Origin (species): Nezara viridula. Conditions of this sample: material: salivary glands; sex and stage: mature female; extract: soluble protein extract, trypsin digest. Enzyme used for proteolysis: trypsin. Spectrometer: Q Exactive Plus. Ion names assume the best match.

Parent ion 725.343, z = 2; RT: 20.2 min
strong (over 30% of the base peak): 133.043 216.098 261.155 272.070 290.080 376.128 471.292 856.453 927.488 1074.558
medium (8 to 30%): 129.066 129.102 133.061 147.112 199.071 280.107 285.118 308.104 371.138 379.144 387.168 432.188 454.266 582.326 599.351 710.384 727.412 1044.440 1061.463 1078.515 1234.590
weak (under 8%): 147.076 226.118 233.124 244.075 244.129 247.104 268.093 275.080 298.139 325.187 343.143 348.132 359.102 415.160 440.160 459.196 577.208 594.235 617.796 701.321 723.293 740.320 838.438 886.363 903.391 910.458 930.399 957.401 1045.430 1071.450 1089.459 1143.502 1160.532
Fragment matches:
129.102  y_1-18
133.043  C(cam) immonium
147.112  y_1
199.071  b_2-17
216.098  b_2
226.118  QP internal
244.129  y_2-17
261.155  y_2
275.080  NC[+57.0215] internal
308.104  C[+57.0215]F internal
325.187  PLN internal
348.132  a_3
359.102  b_3-17
376.128  b_3
379.144  C[+57.0215]FA internal
454.266  y_4-17
471.292  y_4
577.208  b_5-17
582.326  y_5-17
594.235  b_5
599.351  y_5
617.796  y_10^2+
710.384  y_6-17
727.412  y_6
838.438  y_7-18
856.453  y_7
910.458  y_8-17
927.488  y_8
1074.558  y_9
1234.590  y_10
Leading candidate: TNC[+57.0215]FAEQQPLNK
Match confidence: 99%
Lower-ranked matches: none found
Molecular formula: C61H96N18O21S | Bonds covered: 9 of 11 | Precursor neutral mass: 1448.671 Da | Order not fixed by the main ion series: T1-N2, P9-L10